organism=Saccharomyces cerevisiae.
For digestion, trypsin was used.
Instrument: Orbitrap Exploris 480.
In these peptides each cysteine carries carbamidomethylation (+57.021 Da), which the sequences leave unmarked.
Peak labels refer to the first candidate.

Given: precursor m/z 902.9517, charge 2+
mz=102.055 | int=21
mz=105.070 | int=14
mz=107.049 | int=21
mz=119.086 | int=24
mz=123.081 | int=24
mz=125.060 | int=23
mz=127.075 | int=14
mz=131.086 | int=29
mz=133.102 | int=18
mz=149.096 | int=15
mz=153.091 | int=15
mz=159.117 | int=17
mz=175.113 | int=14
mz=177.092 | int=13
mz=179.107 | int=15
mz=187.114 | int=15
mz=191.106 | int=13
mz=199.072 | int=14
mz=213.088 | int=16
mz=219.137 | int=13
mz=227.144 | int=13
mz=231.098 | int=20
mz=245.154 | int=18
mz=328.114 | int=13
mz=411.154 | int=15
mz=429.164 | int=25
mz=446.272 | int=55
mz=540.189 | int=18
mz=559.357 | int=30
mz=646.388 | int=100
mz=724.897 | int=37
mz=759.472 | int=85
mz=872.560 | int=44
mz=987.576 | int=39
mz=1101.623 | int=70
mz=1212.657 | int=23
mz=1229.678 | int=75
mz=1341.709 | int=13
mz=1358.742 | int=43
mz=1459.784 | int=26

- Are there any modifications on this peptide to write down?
  Negative.

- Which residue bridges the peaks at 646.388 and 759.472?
  Delta = 113.084; match: leucine or isoleucine (L/I) (residue mass 113.084).

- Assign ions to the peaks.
  * 446.272 = y(4)
* 559.357 = y(5) +L
* 646.388 = y(6) +S
* 759.472 = y(7) +I
* 872.560 = y(8) +I
* 987.576 = y(9) +D
* 1101.623 = y(10) +N
* 1229.678 = y(11) +Q
* 1358.742 = y(12) +E
* 1459.784 = y(13) +T
* 1212.657 = y(11)-NH3
* 1341.709 = y(12)-NH3
* 199.072 = b(2)-H2O
* 328.114 = b(3)-H2O
* 429.164 = b(4)-H2O
* 102.055 = a(1)
* 213.088 = ET-H2O internal
* 231.098 = ET internal

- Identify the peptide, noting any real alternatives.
  ESETEQNDIISLGTIR - 0.99

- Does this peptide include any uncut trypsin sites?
  No, none.

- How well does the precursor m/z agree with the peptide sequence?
  Calculated m/z: 902.9498; error: +2.1 ppm.

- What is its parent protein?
  Mitochondrial metal transporter 1 (MMT1, Q03218), residues 95 to 110.